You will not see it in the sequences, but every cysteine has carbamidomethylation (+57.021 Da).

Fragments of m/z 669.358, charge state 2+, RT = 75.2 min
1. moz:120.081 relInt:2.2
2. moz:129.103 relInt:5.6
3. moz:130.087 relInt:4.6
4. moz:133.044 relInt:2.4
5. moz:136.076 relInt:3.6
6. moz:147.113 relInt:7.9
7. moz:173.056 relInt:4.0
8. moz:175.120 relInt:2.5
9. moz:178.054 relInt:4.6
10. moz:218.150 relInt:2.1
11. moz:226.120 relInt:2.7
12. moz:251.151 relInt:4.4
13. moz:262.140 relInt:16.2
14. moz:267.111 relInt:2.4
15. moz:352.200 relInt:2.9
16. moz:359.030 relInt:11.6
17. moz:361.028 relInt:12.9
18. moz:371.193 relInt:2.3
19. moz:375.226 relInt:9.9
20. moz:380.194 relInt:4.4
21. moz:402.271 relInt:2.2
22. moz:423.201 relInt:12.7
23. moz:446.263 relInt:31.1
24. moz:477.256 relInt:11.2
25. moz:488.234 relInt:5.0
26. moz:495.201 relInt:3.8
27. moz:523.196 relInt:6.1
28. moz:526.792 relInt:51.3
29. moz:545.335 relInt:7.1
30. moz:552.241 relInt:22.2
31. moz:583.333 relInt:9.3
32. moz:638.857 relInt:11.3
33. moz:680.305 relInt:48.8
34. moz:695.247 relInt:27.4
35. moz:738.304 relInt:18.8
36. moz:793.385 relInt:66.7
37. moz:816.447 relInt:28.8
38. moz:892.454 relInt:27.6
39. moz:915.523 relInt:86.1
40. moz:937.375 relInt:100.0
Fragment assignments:
* 147.113 = y1 +K
* 262.140 = y2 +D
* 375.226 = y3 +L
* 446.263 = y4 +A
* 545.335 = y5 +V
* 915.523 = y8 +EQL
* 526.792 = y9^2 +H
* 583.333 = y10^2 +L
* 173.056 = b1 +(+43.01)-E
* 423.201 = b3 +LH
* 552.241 = b4 +E
* 680.305 = b5 +Q
* 793.385 = b6 +L
* 892.454 = b7 +V
* 129.103 = y1-18
* 130.087 = y1-17
* 251.151 = internal LH
* 267.111 = internal HE
* 371.193 = internal EQL
* 380.194 = internal LHE
Leading candidate: (+43.01)-ELHEQLVALDK
Chance of being right: 90%
Calculated mass: 1336.6987 Da; Observed mass: 1336.701 Da; Order taken from the database: none

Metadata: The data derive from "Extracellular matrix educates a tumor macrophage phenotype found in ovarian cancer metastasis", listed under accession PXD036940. The sample derives from Homo sapiens. Sample conditions: clinical group: ovarian cancer metastasis; extract: ECM enrichment, urea solubilization, trypsin digest. The protease here was trypsin. MS/MS acquired on Q Exactive.